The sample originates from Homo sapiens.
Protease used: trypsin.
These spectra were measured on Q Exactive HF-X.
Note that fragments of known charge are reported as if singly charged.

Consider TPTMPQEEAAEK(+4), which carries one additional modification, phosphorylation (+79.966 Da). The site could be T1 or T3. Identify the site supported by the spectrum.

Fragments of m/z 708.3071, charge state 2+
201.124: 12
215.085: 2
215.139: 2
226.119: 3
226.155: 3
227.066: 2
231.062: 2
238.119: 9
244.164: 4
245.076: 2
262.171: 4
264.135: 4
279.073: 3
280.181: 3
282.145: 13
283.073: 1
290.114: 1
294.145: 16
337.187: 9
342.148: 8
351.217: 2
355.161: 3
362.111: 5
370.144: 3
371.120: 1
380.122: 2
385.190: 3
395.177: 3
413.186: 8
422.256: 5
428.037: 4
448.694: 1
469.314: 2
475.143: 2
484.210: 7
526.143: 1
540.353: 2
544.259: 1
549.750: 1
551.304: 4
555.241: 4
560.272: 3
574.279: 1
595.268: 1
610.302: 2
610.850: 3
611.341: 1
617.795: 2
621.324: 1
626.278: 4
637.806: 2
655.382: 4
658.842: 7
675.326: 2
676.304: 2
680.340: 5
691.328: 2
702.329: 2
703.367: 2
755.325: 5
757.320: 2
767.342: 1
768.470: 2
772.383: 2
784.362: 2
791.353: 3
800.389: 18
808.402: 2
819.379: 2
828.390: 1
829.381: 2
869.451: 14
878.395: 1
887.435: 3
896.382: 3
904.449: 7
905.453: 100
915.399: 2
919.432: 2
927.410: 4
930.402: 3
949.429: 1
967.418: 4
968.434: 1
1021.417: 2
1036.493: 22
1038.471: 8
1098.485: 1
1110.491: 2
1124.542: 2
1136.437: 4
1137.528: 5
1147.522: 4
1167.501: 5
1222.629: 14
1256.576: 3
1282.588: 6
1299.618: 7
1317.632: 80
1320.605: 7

The fragment evidence, b2 at 279.073 and y11²⁺ at 617.795, agrees with T1 but not with T3. So it is T1: T(ph)PTMPQEEAAEK(+4).

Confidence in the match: very strong
Peak identities:
  262.171 y2-H2O
  279.073 b2
  280.181 y2
  282.145 b3-H3PO4
  351.217 y3
  355.161 int. PQE
  362.111 b3-H2O
  380.122 b3
  413.186 b4-H3PO4
  422.256 y4
  484.210 int. PQEE
  551.304 y5
  555.241 int. PQEEA
  560.272 y10-H2O²⁺
  617.795 y11²⁺
  626.278 int. PQEEAA
  680.340 y6
  767.342 b7-H3PO4
  808.402 y7
  887.435 y8-H2O
  896.382 b8-H3PO4
  905.453 y8
  967.418 b9-H3PO4
  968.434 b9-H3PO4 M+1
  1036.493 y9
  1038.471 b10-H3PO4
  1136.437 b10
  1167.501 b11-H3PO4